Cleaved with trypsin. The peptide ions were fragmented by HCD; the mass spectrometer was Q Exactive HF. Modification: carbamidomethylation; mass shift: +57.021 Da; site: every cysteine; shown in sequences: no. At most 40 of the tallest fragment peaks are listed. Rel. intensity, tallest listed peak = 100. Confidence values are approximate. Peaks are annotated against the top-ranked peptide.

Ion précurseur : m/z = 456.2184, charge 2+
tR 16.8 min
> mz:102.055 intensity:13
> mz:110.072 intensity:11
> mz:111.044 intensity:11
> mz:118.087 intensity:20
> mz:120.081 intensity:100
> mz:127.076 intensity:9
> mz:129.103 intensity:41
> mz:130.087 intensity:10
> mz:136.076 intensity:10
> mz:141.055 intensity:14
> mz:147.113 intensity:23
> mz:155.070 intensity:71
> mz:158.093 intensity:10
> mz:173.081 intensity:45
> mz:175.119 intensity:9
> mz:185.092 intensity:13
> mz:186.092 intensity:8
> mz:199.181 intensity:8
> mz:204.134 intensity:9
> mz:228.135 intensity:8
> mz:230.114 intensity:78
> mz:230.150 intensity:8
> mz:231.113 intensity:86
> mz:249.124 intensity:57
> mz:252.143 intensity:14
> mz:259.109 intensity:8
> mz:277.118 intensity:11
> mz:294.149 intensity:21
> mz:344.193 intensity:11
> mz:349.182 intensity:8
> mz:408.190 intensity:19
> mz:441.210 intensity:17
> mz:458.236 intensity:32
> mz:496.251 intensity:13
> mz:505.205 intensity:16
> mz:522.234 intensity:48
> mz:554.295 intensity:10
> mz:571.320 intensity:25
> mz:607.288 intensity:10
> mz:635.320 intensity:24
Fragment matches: {"y1 +K": 147.113, "y2 +M(+15.99)": 294.149, "y3 +N": 408.190, "y4 +N": 522.234, "y5 +L": 635.320, "b2 +EF": 277.118, "y1-H2O": 129.103, "y1-NH3": 130.087, "y2-CH4SO": 230.150, "y3-CH4SO": 344.193, "y4-CH4SO": 458.236, "y4-NH3": 505.205, "y5-CH4SO": 571.320, "b2-H2O": 259.109, "a1": 102.055, "a2": 249.124, "immonium F": 120.081}
Best candidate: EFLNNM(+15.99)K
Conf.: firm
Molecular formula: C39H62N10O13S | Calculated monoisotopic mass: 910.4219 Da | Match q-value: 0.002 | Order taken from the database: E1-F2